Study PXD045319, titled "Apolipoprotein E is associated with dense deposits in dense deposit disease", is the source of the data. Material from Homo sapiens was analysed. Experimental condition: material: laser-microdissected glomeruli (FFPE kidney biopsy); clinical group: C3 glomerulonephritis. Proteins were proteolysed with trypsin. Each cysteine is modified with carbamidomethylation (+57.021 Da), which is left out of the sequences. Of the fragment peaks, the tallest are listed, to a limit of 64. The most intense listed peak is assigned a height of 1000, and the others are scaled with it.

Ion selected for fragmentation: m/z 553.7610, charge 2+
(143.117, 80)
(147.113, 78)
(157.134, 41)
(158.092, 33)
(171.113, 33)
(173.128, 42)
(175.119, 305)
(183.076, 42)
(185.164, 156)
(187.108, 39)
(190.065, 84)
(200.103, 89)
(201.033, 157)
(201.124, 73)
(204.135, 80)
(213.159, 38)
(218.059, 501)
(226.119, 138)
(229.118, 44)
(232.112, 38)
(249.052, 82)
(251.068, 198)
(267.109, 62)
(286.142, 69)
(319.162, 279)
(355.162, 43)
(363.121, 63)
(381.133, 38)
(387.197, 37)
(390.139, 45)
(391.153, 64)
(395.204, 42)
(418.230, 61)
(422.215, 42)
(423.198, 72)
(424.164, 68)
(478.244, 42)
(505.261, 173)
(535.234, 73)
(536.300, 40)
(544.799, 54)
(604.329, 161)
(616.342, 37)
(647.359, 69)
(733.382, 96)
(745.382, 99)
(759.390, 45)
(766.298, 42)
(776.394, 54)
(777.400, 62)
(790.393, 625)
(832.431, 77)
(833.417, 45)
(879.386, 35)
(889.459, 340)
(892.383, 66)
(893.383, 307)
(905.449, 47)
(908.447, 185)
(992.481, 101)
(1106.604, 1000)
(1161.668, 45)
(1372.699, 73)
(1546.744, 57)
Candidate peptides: {"GCVGEVSVN(deam)GK": "99%"}
Mods: deamidation on N9
Formula: C44H75N13O18S
Precursor error: +0.1 ppm
Matched intensity: 34%
Bond coverage: 8 of 10
Protein: Basement membrane-specific heparan sulfate proteoglycan core protein (HSPG2, P98160)
Location: 4075-4085
Species: Homo sapiens
Residues whose order the peaks leave open: G1-C2, G4-E5
Fragment assignments: {"y1": 147.11, "y2-NH3": 187.11, "a2": 190.07, "y2": 204.14, "b2": 218.06, "internal VGE": 286.14, "y3": 319.16, "y4": 418.23, "y5": 505.26, "y6": 604.33, "y8": 790.39, "y9": 889.46}